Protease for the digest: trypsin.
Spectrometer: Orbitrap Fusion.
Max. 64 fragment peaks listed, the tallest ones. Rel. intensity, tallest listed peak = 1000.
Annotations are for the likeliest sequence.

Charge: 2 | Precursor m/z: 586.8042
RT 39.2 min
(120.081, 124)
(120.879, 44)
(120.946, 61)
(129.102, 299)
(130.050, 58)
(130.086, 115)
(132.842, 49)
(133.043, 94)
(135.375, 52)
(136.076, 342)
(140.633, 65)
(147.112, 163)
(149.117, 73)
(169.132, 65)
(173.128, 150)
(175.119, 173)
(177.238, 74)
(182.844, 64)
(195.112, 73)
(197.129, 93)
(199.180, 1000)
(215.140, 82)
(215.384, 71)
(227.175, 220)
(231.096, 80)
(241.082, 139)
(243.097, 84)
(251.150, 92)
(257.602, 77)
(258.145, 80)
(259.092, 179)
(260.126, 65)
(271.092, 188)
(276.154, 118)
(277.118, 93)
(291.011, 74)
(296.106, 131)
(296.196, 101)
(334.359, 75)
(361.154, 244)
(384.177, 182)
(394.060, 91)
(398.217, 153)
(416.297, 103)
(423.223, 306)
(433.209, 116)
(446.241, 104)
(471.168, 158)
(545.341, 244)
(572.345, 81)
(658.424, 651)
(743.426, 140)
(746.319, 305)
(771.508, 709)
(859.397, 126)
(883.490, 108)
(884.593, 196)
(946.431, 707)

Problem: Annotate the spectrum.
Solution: 147.112 [y1 +K]; 276.154 [y2 +E]; 423.223 [y3 +F]; 746.319 [y5 +C(cam)Y]; 859.397 [y6 +I]; 946.431 [y7 +S]; 227.175 [b2 +LI]; 129.102 [y1-H2O]; 130.086 [y1-NH3]; 258.145 [y2-H2O]; 296.196 [b3-H2O]; 199.180 [a2]; 361.154 [int SIC(cam)]; 471.168 [int C(cam)YF]; 120.081 [imm F]; 133.043 [imm C(cam)]; 136.076 [imm Y]

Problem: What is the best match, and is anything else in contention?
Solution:
- LISIC(cam)YFEK, near certain

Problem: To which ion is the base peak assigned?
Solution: m/z 199.180 corresponds to a2, i.e. the first 2 residues (LI), charge 1+, minus CO.